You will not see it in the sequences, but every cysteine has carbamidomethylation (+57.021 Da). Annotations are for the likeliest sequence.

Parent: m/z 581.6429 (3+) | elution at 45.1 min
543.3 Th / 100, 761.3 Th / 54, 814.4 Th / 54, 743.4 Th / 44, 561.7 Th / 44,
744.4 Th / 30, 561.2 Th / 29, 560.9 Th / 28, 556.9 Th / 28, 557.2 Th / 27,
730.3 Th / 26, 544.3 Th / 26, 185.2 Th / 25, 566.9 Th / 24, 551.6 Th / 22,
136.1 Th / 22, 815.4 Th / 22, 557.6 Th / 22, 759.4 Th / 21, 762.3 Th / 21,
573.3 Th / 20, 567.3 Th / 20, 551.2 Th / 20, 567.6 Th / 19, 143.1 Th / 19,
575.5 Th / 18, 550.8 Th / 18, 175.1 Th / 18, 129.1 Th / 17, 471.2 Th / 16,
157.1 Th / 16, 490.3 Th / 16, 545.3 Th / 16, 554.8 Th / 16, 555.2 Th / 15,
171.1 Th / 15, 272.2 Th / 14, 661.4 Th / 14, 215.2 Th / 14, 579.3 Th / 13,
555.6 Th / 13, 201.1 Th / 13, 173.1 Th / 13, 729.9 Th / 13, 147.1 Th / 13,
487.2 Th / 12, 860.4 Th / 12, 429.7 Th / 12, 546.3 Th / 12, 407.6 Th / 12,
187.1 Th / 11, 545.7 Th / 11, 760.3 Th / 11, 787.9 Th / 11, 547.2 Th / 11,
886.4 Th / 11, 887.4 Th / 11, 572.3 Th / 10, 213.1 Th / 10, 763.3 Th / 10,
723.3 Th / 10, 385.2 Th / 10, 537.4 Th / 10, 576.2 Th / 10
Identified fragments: {"y1": 175.1, "y5": 543.3, "y7": 743.4, "y8": 814.4, "y8(2+)": 407.6, "b7": 761.3, "b8(2+)": 429.7, "b7+i": 762.3, "y8+i": 815.4}
Peptide: VM(+15.99)LGETNPAASLPGTIR
ID confidence: 80%

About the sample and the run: Cleavage enzyme: trypsin. Note that the instrument was Orbitrap Fusion. Low-resolution MS/MS; allow 0.5 m/z on fragment masses.